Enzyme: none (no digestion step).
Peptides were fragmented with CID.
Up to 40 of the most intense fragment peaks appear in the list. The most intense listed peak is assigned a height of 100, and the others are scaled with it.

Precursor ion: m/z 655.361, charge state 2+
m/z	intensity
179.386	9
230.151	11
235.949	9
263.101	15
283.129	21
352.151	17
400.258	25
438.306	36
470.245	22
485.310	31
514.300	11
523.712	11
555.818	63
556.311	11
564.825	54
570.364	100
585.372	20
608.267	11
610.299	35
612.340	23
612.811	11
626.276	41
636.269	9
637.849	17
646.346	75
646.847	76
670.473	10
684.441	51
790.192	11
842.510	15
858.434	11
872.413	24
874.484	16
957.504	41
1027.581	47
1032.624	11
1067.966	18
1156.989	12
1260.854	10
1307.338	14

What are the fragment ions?
y2: 283.129
y6: 626.276
y8: 872.413
b4: 438.306
b5: 585.372
b6: 684.441
b8: 842.510
b10: 1027.581
b10^2: 514.300
b11^2: 564.825
y6-18: 608.267
b11-18^2: 555.818
b11-17^2: 556.311
p-18^2: 646.346
p-17^2: 646.847

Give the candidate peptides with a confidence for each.
KPIVFVGTGQTY
Confidence: 0.99

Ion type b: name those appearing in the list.
b4, b5, b6, b8, b10 and b11.

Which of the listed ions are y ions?
y2, y6 and y8.

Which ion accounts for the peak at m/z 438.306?
The signal at m/z 438.306 corresponds to b4, namely the first 4 residues (KPIV), charge 1+.